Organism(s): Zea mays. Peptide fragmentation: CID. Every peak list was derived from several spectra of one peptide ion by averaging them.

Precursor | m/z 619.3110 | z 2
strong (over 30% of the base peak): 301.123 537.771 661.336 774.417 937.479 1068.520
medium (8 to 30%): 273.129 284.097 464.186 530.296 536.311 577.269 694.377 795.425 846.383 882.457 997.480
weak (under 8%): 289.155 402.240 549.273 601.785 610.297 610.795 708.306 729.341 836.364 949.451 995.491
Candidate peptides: {"YHYLMQIGGR": "confident"}
Molecular formula: C56H84N16O14S; Order not shown by the fragments: G8-R10
Peak labels: 273.129 -> a2, 289.155 -> y3, 301.123 -> b2, 402.240 -> y4, 464.186 -> b3, 530.296 -> y5, 537.771 -> y9^2+, 549.273 -> a4, 577.269 -> b4, 610.297 -> precursor-H2O^2+, 661.336 -> y6, 708.306 -> b5, 774.417 -> y7, 836.364 -> b6, 937.479 -> y8, 949.451 -> b7